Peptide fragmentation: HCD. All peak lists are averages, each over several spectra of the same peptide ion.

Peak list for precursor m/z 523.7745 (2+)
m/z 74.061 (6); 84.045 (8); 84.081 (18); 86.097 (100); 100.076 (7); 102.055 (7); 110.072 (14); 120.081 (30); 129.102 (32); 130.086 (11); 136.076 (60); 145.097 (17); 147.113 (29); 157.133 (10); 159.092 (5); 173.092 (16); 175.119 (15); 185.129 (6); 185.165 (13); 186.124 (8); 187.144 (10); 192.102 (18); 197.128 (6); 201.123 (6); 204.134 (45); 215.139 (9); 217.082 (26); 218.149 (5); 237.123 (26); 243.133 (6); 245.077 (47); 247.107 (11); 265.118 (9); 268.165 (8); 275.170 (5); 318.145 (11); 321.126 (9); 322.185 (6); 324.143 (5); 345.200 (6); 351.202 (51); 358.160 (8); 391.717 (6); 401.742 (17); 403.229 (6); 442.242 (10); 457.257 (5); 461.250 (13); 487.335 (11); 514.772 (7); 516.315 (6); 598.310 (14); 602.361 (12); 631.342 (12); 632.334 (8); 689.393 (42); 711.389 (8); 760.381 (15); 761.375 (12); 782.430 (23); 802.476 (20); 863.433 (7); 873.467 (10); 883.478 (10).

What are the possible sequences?
YTALHWAGK
Probability: 0.99

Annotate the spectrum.
86.097 immonium L/I; 136.076 immonium Y; 204.134 y2; 129.102 y1-H2O; 147.113 y1; 237.123 a2; 782.430 y7; 84.081 immonium K-NH3; 145.097 internal-TA-CO; 173.092 internal-TA; 110.072 immonium H; 598.310 y5; 461.250 y4; 247.107 b2-H2O; 318.145 b3-H2O; 130.086 y1-NH3; 442.242 y8++; 157.133 internal-AL-CO; 883.478 y8; 265.118 b2; 186.124 y2-H2O; 711.389 y6; 514.772 precursor-H2O++; 391.717 y7++; 185.129 internal-AL; 74.061 immonium T; 322.185 internal-ALH; 275.170 y3; 159.092 immonium W; 324.143 internal-HW

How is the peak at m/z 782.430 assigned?
m/z: 782.430 | Ion: y7 | Description: the last 7 residues (ALHWAGK), charge 1+

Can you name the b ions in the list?
b2.

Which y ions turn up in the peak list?
y1, y2, y3, y4, y5, y6, y7 and y8.

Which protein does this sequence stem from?
Cytochrome c peroxidase Ccp (ccp, P37197), residues 130 to 138.